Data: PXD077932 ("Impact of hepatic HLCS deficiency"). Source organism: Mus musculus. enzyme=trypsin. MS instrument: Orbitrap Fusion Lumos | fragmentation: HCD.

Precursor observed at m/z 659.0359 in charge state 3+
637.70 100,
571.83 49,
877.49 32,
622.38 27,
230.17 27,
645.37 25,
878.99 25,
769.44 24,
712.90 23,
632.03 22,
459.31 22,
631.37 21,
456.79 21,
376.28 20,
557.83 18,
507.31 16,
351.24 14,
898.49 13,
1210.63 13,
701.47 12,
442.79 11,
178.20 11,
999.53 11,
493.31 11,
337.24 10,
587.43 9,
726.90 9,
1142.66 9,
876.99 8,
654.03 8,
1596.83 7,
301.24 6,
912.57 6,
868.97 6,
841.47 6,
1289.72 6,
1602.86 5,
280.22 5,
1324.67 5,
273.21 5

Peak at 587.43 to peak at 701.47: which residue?
A difference of 114.04 is observed; it matches asparagine (N), residue mass 114.04.

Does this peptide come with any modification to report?
Yes, the peptide has a TMT 6/10/11-plex tag on the N-terminus, a TMT 6/10/11-plex tag on K1, oxidation on M9 and a TMT 6/10/11-plex tag on K10.

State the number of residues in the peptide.
Number of residues: 10.

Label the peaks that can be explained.
  230.17 tag ion
  351.24 b(2)^2+
  376.28 y(1)
  456.79 b(4)^2+
  459.31 y(2)-CH4SO
  507.31 b(5)^2+
  571.83 b(6)^2+
  587.43 b(1)
  622.38 y(3)-CH4SO
  637.70 precursor-CH4SO^3+
  645.37 b(7)^2+
  701.47 b(2)
  726.90 b(8)^2+
  769.44 y(4)-CH4SO
  898.49 y(5)-CH4SO
  912.57 b(4)
  999.53 y(6)-CH4SO
  1142.66 b(6)
  1210.63 y(8)-CH4SO
  1289.72 b(7)
  1324.67 y(9)-CH4SO

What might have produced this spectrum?
1. (+229.16)-K(+229.16)NPNTEFYM(+15.99)K(+229.16) [99%]